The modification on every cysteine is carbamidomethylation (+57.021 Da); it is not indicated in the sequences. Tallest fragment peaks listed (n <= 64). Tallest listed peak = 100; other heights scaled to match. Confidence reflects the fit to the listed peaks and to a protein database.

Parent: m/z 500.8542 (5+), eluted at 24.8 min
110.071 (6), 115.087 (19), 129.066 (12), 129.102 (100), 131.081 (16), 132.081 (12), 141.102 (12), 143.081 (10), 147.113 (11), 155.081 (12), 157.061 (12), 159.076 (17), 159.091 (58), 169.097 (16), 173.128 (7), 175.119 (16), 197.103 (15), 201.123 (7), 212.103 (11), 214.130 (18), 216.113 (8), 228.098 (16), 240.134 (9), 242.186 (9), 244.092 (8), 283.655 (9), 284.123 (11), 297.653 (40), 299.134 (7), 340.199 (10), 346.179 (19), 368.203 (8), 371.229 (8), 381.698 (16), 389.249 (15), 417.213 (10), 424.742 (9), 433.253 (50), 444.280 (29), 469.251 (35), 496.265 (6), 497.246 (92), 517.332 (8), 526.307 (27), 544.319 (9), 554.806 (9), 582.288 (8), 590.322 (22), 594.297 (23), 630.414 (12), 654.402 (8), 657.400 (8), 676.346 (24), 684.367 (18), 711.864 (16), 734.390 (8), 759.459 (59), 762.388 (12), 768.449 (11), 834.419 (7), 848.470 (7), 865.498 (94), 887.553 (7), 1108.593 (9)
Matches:
#1 GRPGEPPAASSAAGDAGWPNKHTLR (confidence 0.99)
PTMs: none
Chemical formula: C107H166N36O34
Error: -0.8 ppm
Intensity explained: 70%
Backbone bonds with an ion: 17 of 24
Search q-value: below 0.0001
Protein: Extracellular serine/threonine protein kinase FAM20C (FAM20C, Q8IXL6)
Residues: 65-89
Protein's organism: Homo sapiens
Observed mass: 2499.235 Da
Ions assigned: {"y1": 175.12, "y3": 389.25, "y4": 526.31, "y5": 654.40, "y6": 768.45, "y7": 865.50, "y7²⁺": 433.25, "y9": 1108.59, "y9²⁺": 554.81, "y10²⁺": 590.32, "y12²⁺": 676.35, "y13²⁺": 711.86, "y16²⁺": 834.42, "b2": 214.13, "b4": 368.20, "b5": 497.25, "b6": 594.30, "b6²⁺": 297.65, "b7²⁺": 346.18, "b8": 762.39, "b8²⁺": 381.70, "b9²⁺": 417.21, "y7-NH3": 848.47, "y7-NH3²⁺": 424.74, "b2-NH3": 197.10, "a5": 469.25, "a8": 734.39, "internal AA-CO": 115.09, "internal AG": 129.07, "internal AS-CO": 131.08, "internal PA-CO": 141.10, "internal AA": 143.08, "internal PG": 155.08, "internal AS": 159.08, "internal PA": 169.10, "internal PN": 212.10, "internal PAA": 240.13, "internal AGD": 244.09, "internal PGE": 284.12, "internal PNK": 340.20, "H immonium": 110.07, "W immonium": 159.09}

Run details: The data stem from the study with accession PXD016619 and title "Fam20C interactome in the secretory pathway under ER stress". Organism: Homo sapiens. Recorded for this sample: strain: HepG2; material: cells; genotype: FLAG-tagged Fam20C overexpression; extract: anti-FLAG immunoprecipitation, in-gel digest. Digestion enzyme: trypsin. Fragmentation: HCD; instrument: Q Exactive.